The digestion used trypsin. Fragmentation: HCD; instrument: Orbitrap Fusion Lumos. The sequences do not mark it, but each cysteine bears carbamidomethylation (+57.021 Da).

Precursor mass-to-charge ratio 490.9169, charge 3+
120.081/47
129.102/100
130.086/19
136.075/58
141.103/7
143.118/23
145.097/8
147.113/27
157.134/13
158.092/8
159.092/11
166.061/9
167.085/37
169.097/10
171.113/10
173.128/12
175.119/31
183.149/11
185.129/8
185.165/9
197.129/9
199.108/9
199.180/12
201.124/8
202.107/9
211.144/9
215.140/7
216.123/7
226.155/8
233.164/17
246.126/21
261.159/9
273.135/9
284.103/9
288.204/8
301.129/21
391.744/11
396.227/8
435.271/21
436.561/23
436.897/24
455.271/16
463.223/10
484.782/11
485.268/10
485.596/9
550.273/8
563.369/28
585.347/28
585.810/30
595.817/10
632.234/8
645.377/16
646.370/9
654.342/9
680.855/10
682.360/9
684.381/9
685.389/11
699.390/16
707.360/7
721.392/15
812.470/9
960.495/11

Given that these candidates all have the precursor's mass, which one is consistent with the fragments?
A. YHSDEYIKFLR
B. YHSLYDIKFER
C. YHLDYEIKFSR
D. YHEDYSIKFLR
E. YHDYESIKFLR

It's A: YHSDEYIKFLR.

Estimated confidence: confident, 99%
Identified fragments:
m/z 120.081: imm F
m/z 136.075: imm Y
m/z 158.092: y1-NH3+
m/z 175.119: y1+
m/z 273.135: a2+
m/z 288.204: y2+
m/z 301.129: b2+
m/z 435.271: y3+
m/z 436.561: y10+++
m/z 436.897: y10+++ 13C
m/z 484.782: y7++
m/z 563.369: y4+
m/z 585.810: y9++
m/z 632.234: b5+
m/z 654.342: y10++